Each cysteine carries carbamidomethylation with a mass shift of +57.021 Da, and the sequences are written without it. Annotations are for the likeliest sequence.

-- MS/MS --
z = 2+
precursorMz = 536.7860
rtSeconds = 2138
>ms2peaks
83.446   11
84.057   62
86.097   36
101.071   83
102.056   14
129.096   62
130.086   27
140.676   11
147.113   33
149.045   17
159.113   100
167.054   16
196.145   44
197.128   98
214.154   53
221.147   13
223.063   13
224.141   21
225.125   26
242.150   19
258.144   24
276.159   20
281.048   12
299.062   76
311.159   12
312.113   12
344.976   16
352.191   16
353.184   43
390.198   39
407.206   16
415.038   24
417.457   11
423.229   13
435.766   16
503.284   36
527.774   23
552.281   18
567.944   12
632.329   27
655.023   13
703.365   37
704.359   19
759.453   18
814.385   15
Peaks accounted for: 147.113 = y1; 276.159 = y2; 390.198 = y3; 503.284 = y4; 632.329 = y5; 703.365 = y6; 352.191 = y6^2; 242.150 = b2; 130.086 = y1-17; 258.144 = y2-18; 814.385 = y7-17; 407.206 = y7-18^2; 224.141 = b2-18; 225.125 = b2-17; 353.184 = b3-17; 423.229 = b4-18; 552.281 = b5-18; 101.071 = a1; 214.154 = a2; 527.774 = precursor-18^2; 86.097 = immonium L/I; 102.056 = immonium E
Shortlist: {"QLQAELNEK": "firm"}
Precursor error: +1.3 ppm
Matched intensity: 48%
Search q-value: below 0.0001
Protein: Glucose-6-phosphate 1-dehydrogenase (zwf, O54537)
Protein positions: 96-104
Order not shown by the fragments: Q1-L2

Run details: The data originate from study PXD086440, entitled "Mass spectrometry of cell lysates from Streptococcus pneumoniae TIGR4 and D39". Organisms in this study: Streptococcus pneumoniae TIGR4 and Streptococcus pneumoniae D39. Experimental condition: strain: D39; genotype: wild type; material: cell lysate; extract: size-exclusion fractions 4-5, >10 kDa, SDS-PAGE band. Digestion was done with trypsin. Data acquired on Q Exactive HF.